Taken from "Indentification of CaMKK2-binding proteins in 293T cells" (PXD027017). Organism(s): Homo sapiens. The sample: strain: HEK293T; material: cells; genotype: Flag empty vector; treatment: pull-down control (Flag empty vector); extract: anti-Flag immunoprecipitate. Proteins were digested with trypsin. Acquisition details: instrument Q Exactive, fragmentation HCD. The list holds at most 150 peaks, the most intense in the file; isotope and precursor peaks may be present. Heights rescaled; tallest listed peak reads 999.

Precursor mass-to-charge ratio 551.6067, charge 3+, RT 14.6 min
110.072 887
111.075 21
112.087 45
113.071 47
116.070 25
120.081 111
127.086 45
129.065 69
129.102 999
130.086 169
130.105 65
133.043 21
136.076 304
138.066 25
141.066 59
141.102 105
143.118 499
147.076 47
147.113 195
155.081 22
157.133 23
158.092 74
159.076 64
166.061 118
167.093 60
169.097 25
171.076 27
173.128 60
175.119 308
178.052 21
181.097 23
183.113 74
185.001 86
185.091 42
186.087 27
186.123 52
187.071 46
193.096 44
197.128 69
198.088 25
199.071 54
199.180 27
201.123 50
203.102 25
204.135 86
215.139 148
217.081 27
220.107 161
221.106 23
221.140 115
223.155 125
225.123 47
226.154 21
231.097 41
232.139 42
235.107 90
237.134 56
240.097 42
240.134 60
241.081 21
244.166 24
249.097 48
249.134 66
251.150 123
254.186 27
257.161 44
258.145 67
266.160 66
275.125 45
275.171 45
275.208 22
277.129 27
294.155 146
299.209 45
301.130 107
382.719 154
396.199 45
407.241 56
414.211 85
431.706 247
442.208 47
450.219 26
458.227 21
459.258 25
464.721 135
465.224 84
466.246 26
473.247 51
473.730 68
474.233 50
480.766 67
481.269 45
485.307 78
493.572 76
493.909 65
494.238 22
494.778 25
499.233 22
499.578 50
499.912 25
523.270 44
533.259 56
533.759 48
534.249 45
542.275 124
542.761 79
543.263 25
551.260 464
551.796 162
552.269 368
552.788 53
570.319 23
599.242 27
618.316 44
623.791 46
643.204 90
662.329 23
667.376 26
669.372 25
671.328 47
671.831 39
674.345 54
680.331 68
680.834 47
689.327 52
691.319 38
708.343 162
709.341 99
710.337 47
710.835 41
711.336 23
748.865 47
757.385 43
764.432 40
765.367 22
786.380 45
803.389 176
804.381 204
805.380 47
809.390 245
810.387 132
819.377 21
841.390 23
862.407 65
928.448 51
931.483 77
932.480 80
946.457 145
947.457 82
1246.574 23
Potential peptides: {"[+57.0215]-VHIYHHTGNNTFR": "70%", "VH[+57.0215]IYHHTGNNTFR": "15%", "something unlisted": "15%"}
The peaks do not settle the modification site.
Protein match: Protein enabled homolog (ENAH, Q8N8S7)
Position in protein: 35-47
Taxon: Homo sapiens
Neutral mass: 1651.798 Da
Marked peaks for the first candidate: [(110.072, "imm H"), (111.075, "imm H isotope"), (112.087, "imm R-NH3"), (120.081, "imm F"), (129.102, "a1"), (130.105, "a1 isotope"), (136.076, "imm Y"), (141.066, "int. TG-H2O"), (158.092, "y1-NH3"), (159.076, "int. TG"), (175.119, "y1"), (223.155, "int. HI-CO"), (251.150, "int. HI"), (266.160, "a2"), (275.125, "int. HH"), (294.155, "b2"), (301.130, "int. YH"), (396.199, "y7-H2O 2+"), (407.241, "b3"), (464.721, "y8-H2O 2+"), (465.224, "y8-H2O 2+ isotope"), (473.730, "y8 2+"), (474.233, "y8 2+ isotope"), (499.578, "y12 3+"), (499.912, "y12 3+ isotope"), (533.259, "y9-H2O 2+"), (533.759, "y9-H2O 2+ isotope"), (623.791, "y10 2+"), (671.328, "y11-H2O 2+"), (671.831, "y11-H2O 2+ isotope"), (680.331, "y11 2+"), (680.834, "y11 2+ isotope"), (691.319, "y6-NH3"), (708.343, "y6"), (709.341, "y6 isotope"), (748.865, "y12 2+"), (809.390, "y7"), (810.387, "y7 isotope"), (928.448, "y8-H2O"), (946.457, "y8"), (947.457, "y8 isotope"), (1246.574, "y10")]